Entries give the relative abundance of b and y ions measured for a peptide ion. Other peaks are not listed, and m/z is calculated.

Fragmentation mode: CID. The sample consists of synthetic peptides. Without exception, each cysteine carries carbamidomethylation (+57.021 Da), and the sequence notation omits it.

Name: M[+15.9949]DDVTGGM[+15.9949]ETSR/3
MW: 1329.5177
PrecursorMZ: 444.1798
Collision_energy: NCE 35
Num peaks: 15
175.12 6 y1
246.62 6 y4++
262.15 22 y2
263.07 22 b2
320.14 28 y5++
348.65 22 y6++
363.20 56 y3
377.16 17 y7++
378.10 28 b3
427.69 33 y8++
477.16 50 b4
492.24 100 y4
578.21 44 b5
635.23 22 b6
692.26 56 b7

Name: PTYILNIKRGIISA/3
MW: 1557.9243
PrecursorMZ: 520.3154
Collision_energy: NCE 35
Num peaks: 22
177.09 2 y2
199.11 7 b2
362.17 3 b3
429.28 2 y8++
472.28 2 b8++
475.26 8 b4
486.30 4 y9++
542.85 14 y10++
578.85 4 b10++
588.34 4 b5
599.39 13 y11++
616.38 3 y6
635.39 4 b11++
680.92 100 y12++
691.93 13 b12++
702.38 4 b6
731.44 99 y13++
735.45 7 b13++
744.47 6 y7
815.47 1 b7
857.56 1 y8
971.60 1 y9

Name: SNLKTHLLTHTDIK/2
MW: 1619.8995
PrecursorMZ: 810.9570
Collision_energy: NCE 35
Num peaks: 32
260.20 13 y2
315.17 8 b3
375.22 4 y3
414.23 1 y7++
443.26 6 b4
454.27 2 b8++
476.27 13 y4
504.80 8 b9++
539.31 4 y9++
544.31 13 b5
573.32 4 b10++
589.83 4 y10++
613.33 11 y5
623.85 4 b11++
653.88 12 y11++
681.37 100 b6
710.42 17 y12++
714.38 35 y6
737.90 68 b13++
767.44 12 y13++
794.45 35 b7
827.46 22 y7
907.54 34 b8
940.55 19 y8
1008.58 14 b9
1077.61 34 y9
1145.64 12 b10
1178.65 45 y10
1246.69 7 b11
1306.75 4 y11
1361.72 50 b12
1474.80 3 b13

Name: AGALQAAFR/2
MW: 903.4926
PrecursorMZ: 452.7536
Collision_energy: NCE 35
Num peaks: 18
175.12 12 y1
200.10 22 b3
296.66 5 y5++
313.19 31 b4
322.19 29 y2
353.21 16 y6++
388.72 14 y7++
393.22 37 y3
417.24 7 y8++
441.25 35 b5
464.26 79 y4
512.28 17 b6
583.32 15 b7
592.32 100 y5
705.40 18 y6
730.39 9 b8
776.44 4 y7
833.46 2 y8

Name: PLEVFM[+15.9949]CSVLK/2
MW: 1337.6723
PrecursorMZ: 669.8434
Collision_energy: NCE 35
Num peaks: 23
211.14 14 b2
260.20 7 y2
340.19 41 b3
359.27 5 y3
377.19 1 y6++
439.26 32 b4
446.30 7 y4
450.72 5 y7++
500.25 3 y8++
564.78 6 y9++
586.32 11 b5
606.33 22 y5
621.32 14 y10++
733.36 7 b6
753.36 32 y6
893.39 4 b7
900.43 100 y7
980.42 5 b8
999.50 61 y8
1079.49 9 b9
1128.54 85 y9
1192.57 15 b10
1241.63 8 y10

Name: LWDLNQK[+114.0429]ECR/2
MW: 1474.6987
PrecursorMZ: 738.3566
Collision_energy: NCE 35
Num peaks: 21
300.17 30 b2
335.15 39 y2
415.20 68 b3
417.70 1 y5++
464.19 42 y3
474.72 12 y6++
528.28 13 b4
531.26 19 y7++
571.29 4 b8++
588.77 83 y8++
642.32 11 b5
681.81 69 y9++
706.33 64 y4
770.38 12 b6
834.39 51 y5
948.43 100 y6
1012.52 18 b7
1061.52 45 y7
1141.56 17 b8
1176.54 95 y8
1301.59 9 b9

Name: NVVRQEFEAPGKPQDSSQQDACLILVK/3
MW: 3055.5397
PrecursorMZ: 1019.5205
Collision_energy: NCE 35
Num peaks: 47
359.27 5 y3
469.29 2 b4
472.35 2 y4
537.27 3 b9++
585.43 3 y5
597.35 2 b5
678.36 1 b12++
726.39 11 b6
745.46 3 y6
790.91 3 b14++
816.50 13 y7
848.43 30 b15++
851.43 26 y15++
873.46 7 b7
891.94 3 b16++
915.47 5 y16++
931.53 6 y8
935.46 3 b17++
943.99 2 y17++
992.51 42 y18++
999.49 8 b18++
1002.50 43 b8
1028.03 3 y19++
1059.59 5 y9
1063.52 2 b19++
1073.54 100 b9
1092.55 2 y20++
1121.03 21 b20++
1156.55 8 b21++
1166.09 6 y21++
1170.59 4 b10
1187.65 3 y10
1227.61 9 b11
1230.61 3 y22++
1236.56 13 b22++
1274.68 6 y11
1293.11 19 b23++
1294.64 10 y23++
1349.65 18 b24++
1355.71 31 b12
1361.71 20 y12
1406.19 12 b25++
1422.22 1 y25++
1455.72 8 b26++
1476.74 6 y13
1695.84 1 b15
1701.85 24 y15

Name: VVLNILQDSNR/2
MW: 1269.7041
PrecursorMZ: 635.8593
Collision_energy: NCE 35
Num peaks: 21
199.14 10 b2
289.16 5 y2
312.23 8 b3
376.19 28 y3
423.23 5 y7++
426.27 16 b4
480.25 2 y8++
491.22 39 y4
536.79 48 y9++
539.36 41 b5
586.33 5 y10++
619.28 64 y5
652.44 12 b6
732.36 100 y6
780.50 15 b7
845.45 22 y7
895.52 8 b8
959.49 27 y8
982.56 3 b9
1072.57 24 y9
1096.60 2 b10

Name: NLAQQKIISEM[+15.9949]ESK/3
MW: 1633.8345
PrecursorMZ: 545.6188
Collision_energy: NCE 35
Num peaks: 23
228.13 9 b2
299.17 3 b3
342.20 2 b6++
363.19 4 y3
398.74 13 b7++
420.19 4 y7++
455.28 9 b8++
498.80 3 b9++
510.22 3 y4
540.78 1 y9++
555.29 1 b5
604.81 4 y10++
636.83 1 b11++
639.27 3 y5
668.84 16 y11++
683.38 5 b6
701.36 3 b12++
704.36 100 y12++
726.30 24 y6
744.87 3 b13++
796.47 9 b7
839.38 13 y7
909.55 2 b8

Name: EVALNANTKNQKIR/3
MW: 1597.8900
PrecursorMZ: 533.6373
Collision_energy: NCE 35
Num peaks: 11
229.12 1 b2
288.20 1 y2
329.70 2 y5++
416.30 2 y3
444.27 3 y7++
501.30 7 y8++
536.81 19 y9++
593.84 100 y10++
650.38 12 y11++
658.40 3 y5
685.90 27 y12++